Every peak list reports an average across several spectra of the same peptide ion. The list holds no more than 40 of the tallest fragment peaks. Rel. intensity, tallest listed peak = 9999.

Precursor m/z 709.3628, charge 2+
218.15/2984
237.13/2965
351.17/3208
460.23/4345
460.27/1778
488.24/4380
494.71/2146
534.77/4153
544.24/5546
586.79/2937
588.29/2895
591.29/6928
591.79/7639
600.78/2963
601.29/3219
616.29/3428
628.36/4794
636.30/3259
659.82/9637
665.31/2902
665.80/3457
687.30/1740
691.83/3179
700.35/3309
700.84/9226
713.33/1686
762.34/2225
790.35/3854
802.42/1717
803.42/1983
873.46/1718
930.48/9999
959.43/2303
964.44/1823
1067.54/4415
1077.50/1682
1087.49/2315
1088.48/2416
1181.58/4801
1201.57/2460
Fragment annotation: y2 (218.15); b2 (237.13); b3 (351.17); a4 (460.23); y4 (460.27); b4 (488.24); b11 2+ (544.24); a6 (588.29); y12 2+ (591.29); y12 2+ isotope (591.79); b12 2+ (600.78); b12 2+ isotope (601.29); b6 (616.29); y6 (628.36); b13 2+ (636.30); y13 2+ (659.82); p-H2O 2+ (700.35); p-NH3 2+ (700.84); a8 (762.34); b8 (790.35); y8 (802.42); y9 (873.46); y10 (930.48); y11 (1067.54); b11 (1087.49); b11 isotope (1088.48); y12 (1181.58)
First choice: VHNHGASSPAELAK
Estimated probability: 0.99
Alternative assignments: n/a
Molecular formula: C60H96N20O20

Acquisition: This sample is of Zea mays origin. Note that fragmentation was by CID.